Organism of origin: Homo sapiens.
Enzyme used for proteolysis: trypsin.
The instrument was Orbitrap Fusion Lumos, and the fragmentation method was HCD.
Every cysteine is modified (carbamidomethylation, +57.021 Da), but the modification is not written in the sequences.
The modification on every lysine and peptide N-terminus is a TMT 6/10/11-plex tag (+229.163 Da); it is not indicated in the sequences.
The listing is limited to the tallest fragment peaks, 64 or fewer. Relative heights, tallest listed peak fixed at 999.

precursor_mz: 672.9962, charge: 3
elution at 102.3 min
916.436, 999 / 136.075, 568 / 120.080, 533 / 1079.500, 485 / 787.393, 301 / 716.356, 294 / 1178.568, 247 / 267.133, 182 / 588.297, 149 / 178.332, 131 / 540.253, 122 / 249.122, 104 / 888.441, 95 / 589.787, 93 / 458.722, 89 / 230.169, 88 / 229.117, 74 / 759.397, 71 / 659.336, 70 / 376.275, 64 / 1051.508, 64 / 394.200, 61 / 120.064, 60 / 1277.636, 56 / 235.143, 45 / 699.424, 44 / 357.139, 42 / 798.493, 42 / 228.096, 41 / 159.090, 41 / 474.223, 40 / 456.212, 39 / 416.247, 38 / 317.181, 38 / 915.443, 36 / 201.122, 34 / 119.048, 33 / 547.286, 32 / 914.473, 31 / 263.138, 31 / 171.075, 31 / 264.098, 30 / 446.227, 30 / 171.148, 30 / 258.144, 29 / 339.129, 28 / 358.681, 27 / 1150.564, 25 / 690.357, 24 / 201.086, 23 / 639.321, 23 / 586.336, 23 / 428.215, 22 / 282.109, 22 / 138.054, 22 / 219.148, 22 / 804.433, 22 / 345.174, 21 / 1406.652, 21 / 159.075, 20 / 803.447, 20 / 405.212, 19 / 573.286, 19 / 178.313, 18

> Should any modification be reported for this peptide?
Nope.

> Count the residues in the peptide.
A total of 17 residues.

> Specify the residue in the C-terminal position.
Threonine (T).

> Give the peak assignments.
y1+	120.064
immonium F	120.080
immonium Y	136.075
int(TG)	159.075
immonium W	159.090
int(AE)	201.086
int(VE-CO)	201.122
int(VE)	229.117
cleaved tag	230.169
int(YV-CO)	235.143
y2-H2O+	249.122
int(TGV)	258.144
int(YV)	263.138
y2+	267.133
int(STGV)	345.174
y4-H2O+	405.212
b1+	416.247
b3+	588.297
b4+	659.336
b5+	716.356
a6+	759.397
b6+	787.393
a7+	888.441
b7+	916.436
a8+	1051.508
b8+	1079.500
b9+	1178.568
b10+	1277.636

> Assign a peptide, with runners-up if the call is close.
WGDAGAEYVVESTGVFT (confidence 99%)

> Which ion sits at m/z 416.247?
The peak at m/z 416.247 belongs to b1+, i.e. the first residue (W), charge 1+.

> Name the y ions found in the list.
y1 and y2.

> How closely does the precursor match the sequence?
The deviation from the calculated m/z of 672.9966 is -0.6 ppm.